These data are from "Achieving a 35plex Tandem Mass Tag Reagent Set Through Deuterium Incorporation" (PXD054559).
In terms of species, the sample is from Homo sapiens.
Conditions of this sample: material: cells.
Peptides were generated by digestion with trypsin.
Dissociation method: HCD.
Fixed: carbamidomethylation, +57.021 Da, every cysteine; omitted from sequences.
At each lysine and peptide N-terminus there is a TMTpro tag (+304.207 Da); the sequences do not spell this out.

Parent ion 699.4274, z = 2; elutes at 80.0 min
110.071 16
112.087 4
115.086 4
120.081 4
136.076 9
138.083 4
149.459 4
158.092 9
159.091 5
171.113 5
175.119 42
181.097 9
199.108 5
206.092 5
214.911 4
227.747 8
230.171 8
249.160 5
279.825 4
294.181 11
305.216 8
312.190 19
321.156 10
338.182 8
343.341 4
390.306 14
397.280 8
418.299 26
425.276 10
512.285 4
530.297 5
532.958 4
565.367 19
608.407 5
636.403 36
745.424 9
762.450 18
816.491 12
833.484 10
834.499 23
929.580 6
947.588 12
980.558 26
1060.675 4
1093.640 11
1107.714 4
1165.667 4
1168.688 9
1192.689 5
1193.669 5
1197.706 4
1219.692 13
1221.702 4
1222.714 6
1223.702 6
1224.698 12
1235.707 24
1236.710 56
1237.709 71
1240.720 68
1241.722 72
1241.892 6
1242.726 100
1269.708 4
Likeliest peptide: LFAPTLIYR [almost certain, 99%]
PTMs: only the fixed ones | Molecular formula: C62[13C]7H109N13[15N]2O15 | Error: -0.0 ppm | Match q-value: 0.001 | From protein: Sterol O-acyltransferase 1 (SOAT1, P35610) | Protein positions: 301-309 | Protein's organism: Homo sapiens
Assignments: 112.09 [imm(R-NH3)]; 120.08 [imm(F)]; 136.08 [imm(Y)]; 158.09 [y1-NH3]; 175.12 [y1]; 294.18 [PTL-H2O internal]; 305.22 [cleaved tag]; 312.19 [PTL internal]; 321.16 [y2-NH3]; 338.18 [y2]; 390.31 [a1]; 418.30 [b1]; 425.28 [PTLI internal]; 565.37 [b2]; 608.41 [a3]; 636.40 [b3]; 745.42 [y6-NH3]; 762.45 [y6]; 816.49 [b5-H2O]; 833.48 [y7]; 834.50 [b5]; 929.58 [b6-H2O]; 947.59 [b6]; 980.56 [y8]; 1060.68 [b7]